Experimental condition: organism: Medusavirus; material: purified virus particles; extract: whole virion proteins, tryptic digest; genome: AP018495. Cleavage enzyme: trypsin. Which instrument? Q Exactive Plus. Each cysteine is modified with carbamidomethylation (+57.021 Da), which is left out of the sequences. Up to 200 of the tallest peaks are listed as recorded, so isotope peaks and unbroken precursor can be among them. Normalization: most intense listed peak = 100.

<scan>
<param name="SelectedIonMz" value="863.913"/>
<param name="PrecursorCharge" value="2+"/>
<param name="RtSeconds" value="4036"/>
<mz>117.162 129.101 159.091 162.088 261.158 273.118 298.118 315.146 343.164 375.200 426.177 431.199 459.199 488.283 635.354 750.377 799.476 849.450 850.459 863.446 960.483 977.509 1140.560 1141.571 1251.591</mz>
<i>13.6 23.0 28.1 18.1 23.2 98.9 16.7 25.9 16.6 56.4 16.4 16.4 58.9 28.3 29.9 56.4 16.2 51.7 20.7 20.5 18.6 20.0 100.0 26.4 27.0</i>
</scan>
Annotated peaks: y2 (261.158); y3 (375.200); y4 (488.283); y5 (635.354); y6 (750.377); y7 (849.450); y8 (977.509); y9 (1140.560); b3 (273.118); b4 (459.199); y1-H2O (129.101); y8-NH3 (960.483); y10-NH3 (1251.591); QW internal (315.146); QVD internal (343.164); imm. W (159.091); y7 isotope (850.459); y9 isotope (1141.571)
Candidate: SGQWQYQVDFLNNK
Est. probability: 99%
Other contenders: none found
PTMs: none
Intensity explained: 86%
Cleavages seen: 10 of 13
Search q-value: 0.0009
Observed mass: 1725.811 Da